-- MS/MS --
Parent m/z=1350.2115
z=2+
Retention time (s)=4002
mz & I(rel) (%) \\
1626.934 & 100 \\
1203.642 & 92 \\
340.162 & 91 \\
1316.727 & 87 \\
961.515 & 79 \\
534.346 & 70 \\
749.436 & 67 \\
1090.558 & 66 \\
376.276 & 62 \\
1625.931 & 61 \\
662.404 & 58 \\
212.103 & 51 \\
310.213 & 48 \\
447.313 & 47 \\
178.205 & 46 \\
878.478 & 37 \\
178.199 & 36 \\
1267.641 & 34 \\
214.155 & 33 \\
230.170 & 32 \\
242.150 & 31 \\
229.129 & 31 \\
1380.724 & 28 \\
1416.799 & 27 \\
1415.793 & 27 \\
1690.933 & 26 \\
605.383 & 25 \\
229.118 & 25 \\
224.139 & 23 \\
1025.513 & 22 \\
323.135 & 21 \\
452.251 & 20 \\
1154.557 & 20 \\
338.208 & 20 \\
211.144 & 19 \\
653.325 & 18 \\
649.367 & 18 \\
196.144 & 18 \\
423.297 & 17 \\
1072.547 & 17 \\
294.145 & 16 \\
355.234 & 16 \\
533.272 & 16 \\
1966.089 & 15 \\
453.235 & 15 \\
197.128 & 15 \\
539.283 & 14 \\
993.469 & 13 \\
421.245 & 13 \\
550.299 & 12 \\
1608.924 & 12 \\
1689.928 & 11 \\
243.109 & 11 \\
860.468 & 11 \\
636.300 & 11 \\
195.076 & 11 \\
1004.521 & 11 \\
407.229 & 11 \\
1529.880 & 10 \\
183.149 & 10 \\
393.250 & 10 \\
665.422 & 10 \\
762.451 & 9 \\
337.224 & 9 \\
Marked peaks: y14-CH4SO M+1 = 1626.934; y10-CH4SO = 1203.642; internal PNQ = 340.162; y11-CH4SO = 1316.727; y8-CH4SO = 961.515; y3 = 534.346; y6 = 749.436; y9-CH4SO = 1090.558; y1 = 376.276; y14-CH4SO = 1625.931; y5 = 662.404; internal PLV = 310.213; y2 = 447.313; y7 = 878.478; y10 = 1267.641; a2 = 214.155; whole tag = 230.170; b2 = 242.150; y11 = 1380.724; y12-CH4SO M+1 = 1416.799; y12-CH4SO = 1415.793; y4 = 605.383; b2-H2O = 224.139; y8 = 1025.513; b4-H2O = 452.251; y9 = 1154.557; b3-NH3 = 338.208; b6-H2O = 653.325; internal PNQPLV = 649.367; internal PLVI = 423.297; b3 = 355.234; b4-NH3 = 453.235; b5-H2O = 539.283; b9-NH3 = 993.469; internal PNQPL = 550.299; y14 = 1689.928; y7-H2O = 860.468; internal PLVILE = 665.422; b3-H2O = 337.224
Top hit: QLIDSNPNQPLVILEM(+15.99)ESGASAK(+229.16) 0.99
PTMs: oxidation on M16 and a TMT 6/10/11-plex tag on K23; Elemental formula: C113[13C]4H196N29[15N]O40S; Calculated monoisotopic mass: 2698.4050 Da; Error: +1.3 ppm; Matched intensity: 76%; Cleavages seen: 14 of 22; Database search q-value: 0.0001; From protein: Alanine--tRNA ligase, cytoplasmic (Aars1, Q8BGQ7); Protein's organism: Mus musculus; Precursor neutral mass: 2698.408 Da; Order not fixed by the main ion series: Q1-L2, D4-Q9, P10-V12

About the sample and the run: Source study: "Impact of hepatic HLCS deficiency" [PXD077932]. Material from Mus musculus was analysed. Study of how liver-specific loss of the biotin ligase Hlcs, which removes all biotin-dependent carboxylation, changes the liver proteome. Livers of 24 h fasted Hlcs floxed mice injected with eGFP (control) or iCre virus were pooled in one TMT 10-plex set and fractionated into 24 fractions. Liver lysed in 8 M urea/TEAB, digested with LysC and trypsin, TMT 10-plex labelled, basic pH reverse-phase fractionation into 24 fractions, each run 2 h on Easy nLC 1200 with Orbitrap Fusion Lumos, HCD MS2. Sample conditions: run type: fraction series; material: liver; genotype: Hlcs floxed; time: 24 h fasted; tmt mix: eGFP-injected control and iCre-injected Hlcs liver knockout; fraction: 18. For digestion, trypsin was used. The peptide ions were fragmented by HCD; the mass spectrometer was Orbitrap Fusion Lumos.